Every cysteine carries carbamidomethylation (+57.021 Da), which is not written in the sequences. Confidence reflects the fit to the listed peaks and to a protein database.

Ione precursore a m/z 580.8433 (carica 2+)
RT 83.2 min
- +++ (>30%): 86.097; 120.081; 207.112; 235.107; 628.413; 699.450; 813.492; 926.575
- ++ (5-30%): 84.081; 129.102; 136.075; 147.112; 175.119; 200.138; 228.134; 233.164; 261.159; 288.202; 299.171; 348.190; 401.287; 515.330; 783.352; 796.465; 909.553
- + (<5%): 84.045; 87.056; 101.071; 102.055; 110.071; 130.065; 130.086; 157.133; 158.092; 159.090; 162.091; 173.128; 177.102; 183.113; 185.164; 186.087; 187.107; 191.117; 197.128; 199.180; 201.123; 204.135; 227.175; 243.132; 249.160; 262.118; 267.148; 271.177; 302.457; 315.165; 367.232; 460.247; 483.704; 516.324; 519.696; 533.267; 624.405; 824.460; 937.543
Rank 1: SFLNALNILR
Reliability: almost certain
Chemical formula: C53H89N15O14; Monoisotopic mass: 1159.6713 Da; Mass error: +0.6 ppm; Bonds covered: 8 of 9; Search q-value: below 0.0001; Observed mass: 1159.672 Da
Fragment matches:
  207.112 a2
  86.097 imm. L/I
  813.492 y7
  235.107 b2
  120.081 imm. F
  926.575 y8
  628.413 y5
  699.450 y6
  515.330 y4
  175.119 y1
  228.134 LN internal
  288.202 y2
  233.164 FL-CO internal
  200.138 LN-CO internal
  348.190 b3
  299.171 LNA internal
  909.553 y8-NH3
  796.465 y7-NH3
  401.287 y3
  261.159 FL internal
  186.087 NA internal
  533.267 b5
  199.180 IL-CO internal
  87.056 imm. N
  227.175 IL internal
  271.177 y2-NH3
  158.092 y1-NH3

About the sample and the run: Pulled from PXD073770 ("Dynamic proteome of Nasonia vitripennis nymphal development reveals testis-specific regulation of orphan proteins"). Organism(s): Nasonia vitripennis. The digesting enzyme was trypsin. Instrument | Q Exactive HF.